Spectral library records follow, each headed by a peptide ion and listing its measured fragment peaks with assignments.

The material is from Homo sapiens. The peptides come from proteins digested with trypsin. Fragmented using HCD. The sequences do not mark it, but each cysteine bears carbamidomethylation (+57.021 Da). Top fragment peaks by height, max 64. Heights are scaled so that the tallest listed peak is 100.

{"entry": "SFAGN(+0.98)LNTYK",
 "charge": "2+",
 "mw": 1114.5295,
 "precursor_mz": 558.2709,
 "peakList": {"101.071": [5, "int(AG-CO)"], "102.055": 7, "110.072": 20, "115.087": 3, "120.081": [27, "immonium F"], "129.066": [5, "int(AG)"], "129.102": [29, "y1-H2O"], "130.065": 9, "130.086": [13, "y1-NH3"], "133.043": 11, "136.076": [22, "immonium Y"], "143.118": 5, "147.113": [23, "y1"], "157.133": 20, "159.077": 3, "159.091": 20, "162.092": 6, "171.113": 3, "173.092": 2, "173.129": 5, "175.119": 15, "183.149": 4, "185.128": 5, "185.165": 11, "186.088": 4, "187.087": 2, "187.144": 2, "199.181": 6, "201.123": 7, "203.102": 4, "207.113": [100, "a2"], "213.160": 4, "215.138": 7, "216.098": [2, "int(NT)"], "219.113": [2, "int(FA)"], "220.075": 2, "226.118": 4, "227.176": 5, "230.114": 2, "231.096": 2, "233.130": 3, "235.107": [24, "b2"], "240.134": 3, "244.165": 14, "246.180": 3, "310.176": [4, "y2"], "332.192": 9, "373.149": 5, "411.226": [5, "y3"], "423.238": 3, "443.259": 6, "525.268": [7, "y4"], "592.307": 4, "616.292": 4, "638.354": [8, "y5"], "715.360": 6, "753.379": [6, "y6"], "759.434": 4, "783.406": 2, "810.398": [17, "y7"], "851.411": 7, "881.435": [31, "y8"], "903.433": 6, "922.445": 5}}
Reliability: very high, 99%

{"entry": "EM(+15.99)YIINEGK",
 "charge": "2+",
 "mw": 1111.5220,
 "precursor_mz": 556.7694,
 "peakList": {"129.102": [8, "y1-H2O"], "130.086": [2, "y1-NH3"], "131.118": 1, "136.076": [18, "immonium Y"], "147.113": [2, "y1"], "167.081": 13, "171.149": 2, "175.118": 1, "178.050": 4, "185.091": 2, "186.123": [3, "y2-H2O"], "186.168": 1, "195.077": 25, "196.061": 8, "203.122": 2, "204.135": [19, "y2"], "208.058": 1, "213.087": [9, "b2-CH4SO"], "225.123": 3, "226.119": 2, "230.115": 3, "231.080": 3, "235.049": 2, "242.150": 3, "249.159": 12, "254.149": 2, "259.048": 2, "259.074": [51, "b2-H2O"], "259.101": 2, "277.085": [12, "b2"], "283.143": 2, "294.953": 3, "300.364": 2, "315.166": [8, "y3-H2O"], "330.146": 4, "333.179": [8, "y3"], "341.147": 2, "358.138": 3, "365.931": 2, "374.170": 3, "391.222": 2, "394.143": 18, "422.138": [58, "b3-H2O"], "430.197": [3, "y4-NH3"], "440.149": [4, "b3"], "442.242": 8, "443.242": 8, "447.220": [50, "y4"], "507.227": 27, "521.268": 3, "535.223": [27, "b4-H2O"], "543.282": [3, "y5-NH3"], "560.304": [100, "y5"], "613.348": 3, "624.408": 18, "649.314": 2, "673.389": [27, "y6"], "707.288": 2, "712.394": 2, "712.892": 7, "781.441": 8, "782.434": 8, "836.452": [52, "y7"], "838.842": 2}}
Reliability: very high, 99%

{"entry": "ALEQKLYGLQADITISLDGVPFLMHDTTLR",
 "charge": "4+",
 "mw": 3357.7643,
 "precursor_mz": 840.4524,
 "peakList": {"129.103": 6, "136.076": [5, "immonium Y"], "157.134": [20, "a2"], "173.129": [5, "int(IS-CO)"], "175.119": [4, "y1"], "185.129": [16, "b2"], "187.145": [11, "int(IT-CO)"], "201.124": [11, "int(IS)"], "215.140": [8, "int(IT)"], "217.134": [5, "int(PF-CO)"], "245.129": [7, "int(PF)"], "258.109": [4, "int(EQ)"], "286.140": [5, "int(LDG)"], "299.172": [5, "int(GLQ)"], "302.172": [4, "int(TIS)"], "312.156": 5, "314.171": [6, "b3"], "315.131": [11, "int(QAD)"], "355.162": 5, "357.214": 5, "358.214": [7, "int(PFL)"], "373.172": [9, "int(SLDG)"], "383.193": 8, "426.236": 4, "442.230": [5, "b4"], "444.246": 12, "454.229": 9, "472.240": 8, "485.236": 8, "490.300": [11, "y4"], "511.252": 4, "567.301": 4, "570.327": [6, "b5"], "572.824": [6, "b10 2+"], "575.362": 4, "605.327": [8, "y5"], "608.341": [4, "b11 2+"], "615.820": [70, "y10 2+"], "648.298": 5, "665.855": [14, "b12 2+"], "668.362": 4, "683.411": [13, "b6"], "693.864": [13, "y12 2+"], "703.416": 4, "742.385": [19, "y6"], "751.376": [13, "y13 2+"], "763.916": [6, "b14-H2O 2+"], "772.921": [5, "b14 2+"], "807.921": [9, "y14 2+"], "846.473": [17, "b7"], "851.436": [21, "y15 2+"], "873.426": [17, "y7"], "903.495": [9, "b8"], "907.978": [9, "y16 2+"], "958.503": [12, "y17 2+"], "986.511": [9, "y8"], "1016.578": [19, "b9"], "1133.579": [5, "y9"], "1144.639": [6, "b10"], "1146.592": 5, "1230.634": [100, "y10"], "1330.705": [14, "b12"], "1386.724": [6, "y12"], "1501.750": [5, "y13"]}}
Reliability: very high, 99%